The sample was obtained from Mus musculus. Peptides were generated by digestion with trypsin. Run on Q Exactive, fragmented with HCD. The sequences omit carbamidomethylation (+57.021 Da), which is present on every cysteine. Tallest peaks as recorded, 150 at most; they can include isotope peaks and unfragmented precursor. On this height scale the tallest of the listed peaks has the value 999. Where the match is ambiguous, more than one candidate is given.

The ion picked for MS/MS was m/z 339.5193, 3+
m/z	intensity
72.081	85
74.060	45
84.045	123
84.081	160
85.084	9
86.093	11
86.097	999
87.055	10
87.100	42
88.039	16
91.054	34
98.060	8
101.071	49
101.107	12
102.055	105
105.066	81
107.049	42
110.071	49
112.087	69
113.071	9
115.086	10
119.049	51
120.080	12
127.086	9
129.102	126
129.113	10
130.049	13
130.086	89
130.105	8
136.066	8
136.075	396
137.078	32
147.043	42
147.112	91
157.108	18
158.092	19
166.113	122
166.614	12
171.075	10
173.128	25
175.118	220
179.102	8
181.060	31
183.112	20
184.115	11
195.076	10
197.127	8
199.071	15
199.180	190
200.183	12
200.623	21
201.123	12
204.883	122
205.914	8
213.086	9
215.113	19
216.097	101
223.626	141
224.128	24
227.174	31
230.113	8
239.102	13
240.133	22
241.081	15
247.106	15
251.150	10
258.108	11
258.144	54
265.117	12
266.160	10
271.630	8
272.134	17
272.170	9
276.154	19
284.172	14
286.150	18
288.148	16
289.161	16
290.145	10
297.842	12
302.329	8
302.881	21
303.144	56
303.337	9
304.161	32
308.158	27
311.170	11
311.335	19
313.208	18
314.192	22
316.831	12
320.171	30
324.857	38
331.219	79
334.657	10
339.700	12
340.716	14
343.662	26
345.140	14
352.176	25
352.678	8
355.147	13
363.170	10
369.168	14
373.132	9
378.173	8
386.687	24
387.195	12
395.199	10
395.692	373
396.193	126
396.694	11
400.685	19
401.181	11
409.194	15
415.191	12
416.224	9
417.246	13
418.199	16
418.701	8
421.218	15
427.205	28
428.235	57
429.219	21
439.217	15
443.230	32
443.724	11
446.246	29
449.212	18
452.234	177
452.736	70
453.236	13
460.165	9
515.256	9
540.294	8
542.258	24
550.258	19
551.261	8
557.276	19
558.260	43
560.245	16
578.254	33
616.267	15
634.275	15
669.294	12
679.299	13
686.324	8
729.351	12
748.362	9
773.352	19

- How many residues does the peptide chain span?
  Residues: 8.

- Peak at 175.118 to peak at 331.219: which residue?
  Observed 156.101, residue mass 156.101, matched to arginine (R).

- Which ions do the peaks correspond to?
  E-H2O immonium = 84.045; L/I immonium = 86.097; L/I immonium iso1 = 87.100; Q immonium = 101.071; E immonium = 102.055; R-NH3 immonium = 112.087; R immonium = 129.113; y1-H2O = 157.108; y1-NH3 = 158.092; y2(2+) = 166.113; y2(2+) iso1 = 166.614; internal LS-CO = 173.128; y1 = 175.118; internal LS-H2O = 183.112; a2 = 199.180; a2 iso1 = 200.183; internal LS = 201.123; y3-NH3(2+) = 215.113; internal SQ = 216.097; y3(2+) = 223.626; y3(2+) iso1 = 224.128; b2 = 227.174; internal QE-CO = 230.113; internal QE = 258.108; internal N[Deamidated]R = 272.134; y4(2+) = 288.148; y2-H2O = 313.208; y2-NH3 = 314.192; y2 = 331.219; y5-NH3(2+) = 343.662; internal SQE = 345.140; y5(2+) = 352.176; y5(2+) iso1 = 352.678; internal QEN[Deamidated] = 373.132; y6-H2O(2+) = 386.687; y6(2+) = 395.692; y6(2+) iso1 = 396.193; y6(2+) iso2 = 396.694; y3-H2O = 428.235; y3-NH3 = 429.219; y7-H2O(2+) = 443.230; y7-NH3(2+) = 443.724; y3 = 446.246; y7(2+) = 452.234; y7(2+) iso1 = 452.736; y7(2+) iso2 = 453.236; internal SQEN[Deamidated] = 460.165; y4-H2O = 557.276; y4-NH3 = 558.260; y6-NH3 = 773.352

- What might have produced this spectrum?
  LLSQEN[Deamidated]RR (99%)

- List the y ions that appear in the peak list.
  y1, y2, y3, y4, y5, y6 and y7.

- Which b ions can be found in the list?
  b2.

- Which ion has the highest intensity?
  At m/z 86.097: L/I immonium, corresponding to the immonium ion of leucine or isoleucine.